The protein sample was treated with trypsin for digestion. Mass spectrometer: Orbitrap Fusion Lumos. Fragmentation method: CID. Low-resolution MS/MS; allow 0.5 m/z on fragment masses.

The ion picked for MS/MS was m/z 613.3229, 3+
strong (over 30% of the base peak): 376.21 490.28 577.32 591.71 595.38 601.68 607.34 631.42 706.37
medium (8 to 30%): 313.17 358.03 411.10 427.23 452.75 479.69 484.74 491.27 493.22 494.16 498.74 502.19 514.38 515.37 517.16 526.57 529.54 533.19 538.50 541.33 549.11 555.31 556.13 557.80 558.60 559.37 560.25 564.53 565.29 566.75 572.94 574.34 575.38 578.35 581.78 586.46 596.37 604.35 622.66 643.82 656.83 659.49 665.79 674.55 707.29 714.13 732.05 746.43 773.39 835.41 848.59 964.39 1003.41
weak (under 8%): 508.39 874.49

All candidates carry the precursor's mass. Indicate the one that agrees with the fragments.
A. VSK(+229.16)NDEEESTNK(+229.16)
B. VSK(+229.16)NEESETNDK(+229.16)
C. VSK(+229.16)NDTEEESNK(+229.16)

It's C: VSK(+229.16)NDTEEESNK(+229.16). In terms of matched b and y ions, the counts are 7 for A, 10 for B and 15 for C.

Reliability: 0.99
Ions assigned: 376.21 y1; 490.28 y2; 577.32 y3; 706.37 y4; 835.41 y5; 964.39 y6; 533.19 y7²⁺; 773.39 b5; 874.49 b6; 1003.41 b7; 502.19 b7²⁺; 566.75 b8²⁺; 631.42 b9²⁺; 732.05 b11²⁺; 560.25 y3-NH3; 607.34 precursor-H2O³⁺; 491.27 y2+i; 578.35 y3+i; 707.29 y4+i